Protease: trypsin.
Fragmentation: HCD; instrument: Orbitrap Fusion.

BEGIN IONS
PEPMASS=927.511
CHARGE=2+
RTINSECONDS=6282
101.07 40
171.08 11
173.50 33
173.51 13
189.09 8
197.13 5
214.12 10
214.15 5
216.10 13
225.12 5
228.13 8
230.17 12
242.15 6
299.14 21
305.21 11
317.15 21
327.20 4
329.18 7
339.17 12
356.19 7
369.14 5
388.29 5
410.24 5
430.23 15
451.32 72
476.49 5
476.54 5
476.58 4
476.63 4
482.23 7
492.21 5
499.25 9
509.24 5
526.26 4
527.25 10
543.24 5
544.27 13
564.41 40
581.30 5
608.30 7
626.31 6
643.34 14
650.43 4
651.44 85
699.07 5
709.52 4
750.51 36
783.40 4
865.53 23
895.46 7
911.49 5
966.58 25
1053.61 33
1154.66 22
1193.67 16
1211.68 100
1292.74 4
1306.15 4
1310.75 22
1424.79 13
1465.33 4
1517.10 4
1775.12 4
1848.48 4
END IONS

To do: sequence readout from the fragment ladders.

The 2+ precursor ion, m/z 927.511, has neutral mass 1853.007 Da.

In the y series, reading runs from the C-terminus and begins at water plus a proton (19.018):
y1 451.32: +432.30 = K(+304.21)
y2 564.41: +113.09 = L/I
y3 651.44: +87.03 = S
y4 750.51: +99.07 = V
y5 865.53: +115.02 = D
y6 966.58: +101.05 = T
y7 1053.61: +87.03 = S
y8 1154.66: +101.05 = T
y9 1211.68: +57.02 = G
y10 1310.75: +99.07 = V
y11 1424.79: +114.04 = N
Delta (MH+ - last y): 429.22 = a stretch that the mass alone does not identify

Reading from the N-terminal end, the b series starts at a proton (1.007):
b2 189.09: +188.08 = a gap (could be S + T, in either order)
b3 317.15: +128.06 = Q
b4 430.23: +113.08 = L/I
b5 544.27: +114.04 = N
b6 643.34: +99.07 = V

Result: <188.08>QLNVGTSTDVSLK(tmtpro), incomplete where a mass is shown. Read L as L or I.

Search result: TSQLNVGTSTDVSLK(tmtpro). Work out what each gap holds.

TS accounts for the 188.08 gap (calc. 188.080).
Total: 1853.007 Da calculated, 1853.007 Da from the precursor.

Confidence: 0.99
Annotation: 1211.68 (y9); 651.44 (y3); 451.32 (y1); 101.07 (imm Q); 564.41 (y2); 750.51 (y4); 1053.61 (y7); 966.58 (y6); 865.53 (y5); 1310.75 (y10); 1154.66 (y8); 317.15 (b3); 299.14 (b3-H2O); 1193.67 (y9-H2O); 430.23 (b4); 643.34 (b6); 216.10 (internal-SQ); 544.27 (b5); 1424.79 (y11); 171.08 (b2-H2O); 305.21 (intact tag); 214.12 (internal-NV); 527.25 (b5-NH3); 189.09 (b2); 228.13 (internal-LN); 356.19 (internal-QLN); 329.18 (internal-SQL); 626.31 (b6-NH3); 242.15 (internal-QL); 214.15 (internal-QL-CO); 327.20 (internal-LNV); 783.40 (b8-H2O); 1292.74 (y10-H2O); 526.26 (b5-H2O)